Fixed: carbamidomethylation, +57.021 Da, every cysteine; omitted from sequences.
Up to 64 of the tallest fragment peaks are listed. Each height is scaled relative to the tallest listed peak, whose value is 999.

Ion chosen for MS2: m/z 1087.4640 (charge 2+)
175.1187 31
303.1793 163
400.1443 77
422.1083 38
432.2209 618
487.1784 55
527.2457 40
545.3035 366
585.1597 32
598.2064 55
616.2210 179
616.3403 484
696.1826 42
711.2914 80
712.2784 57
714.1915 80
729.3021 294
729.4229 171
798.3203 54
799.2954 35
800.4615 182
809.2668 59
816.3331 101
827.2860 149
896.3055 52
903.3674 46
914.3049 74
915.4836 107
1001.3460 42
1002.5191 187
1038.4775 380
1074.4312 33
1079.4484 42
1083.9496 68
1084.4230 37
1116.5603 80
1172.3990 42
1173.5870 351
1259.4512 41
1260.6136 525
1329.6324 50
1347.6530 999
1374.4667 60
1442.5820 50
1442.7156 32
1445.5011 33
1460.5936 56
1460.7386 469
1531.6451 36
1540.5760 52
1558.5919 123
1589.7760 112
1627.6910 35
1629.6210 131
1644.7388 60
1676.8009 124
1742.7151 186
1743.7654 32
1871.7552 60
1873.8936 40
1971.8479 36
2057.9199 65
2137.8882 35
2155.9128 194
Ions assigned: y1 at 175.12 | y2 at 303.18 | y3 at 432.22 | y4 at 545.30 | y5 at 616.34 | y6 at 729.42 | y7 at 800.46 | y8 at 915.48 | y9 at 1002.52 | y10 at 1116.56 | y11 at 1173.59 | y12 at 1260.61 | y13 at 1347.65 | y14 at 1460.74 | y15 at 1589.78 | y16 at 1676.80 | y18 at 1971.85 | b5 at 585.16 | b6 at 714.19 | b7 at 827.29 | b8 at 914.30 | b9 at 1001.35 | b11 at 1172.40 | b12 at 1259.45 | b13 at 1374.47 | b14 at 1445.50 | b15 at 1558.59 | b16 at 1629.62 | b17 at 1742.72 | b18 at 1871.76 | y13-H2O at 1329.63 | y14-H2O at 1442.72 | y18-H3PO4 at 1873.89 | b4-H3PO4 at 400.14 | b5-H3PO4 at 487.18 | b6-H3PO4 at 616.22 | b6-H2O at 696.18 | b7-H3PO4 at 729.30 | b7-H2O at 809.27 | b8-H3PO4 at 816.33 | b8-H2O at 896.31 | b9-H3PO4 at 903.37 | b11-H3PO4 at 1074.43 | b15-H3PO4 at 1460.59 | b15-H2O at 1540.58 | b16-H3PO4 at 1531.65 | b17-H3PO4 at 1644.74 | p-H3PO4^2 at 1038.48
Ranking: {"SDS[Phospho]QSELSSGNSDALAIEQR": "moderate, 75%", "S[Phospho]DSQSELSSGNSDALAIEQR": "very low, 20%"}
Precursor neutral mass: 2172.913 Da

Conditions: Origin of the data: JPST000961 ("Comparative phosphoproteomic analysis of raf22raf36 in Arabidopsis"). In terms of species, the sample is from Arabidopsis thaliana. The digest was prepared with trypsin. For these measurements the instrument was TripleTOF 5600.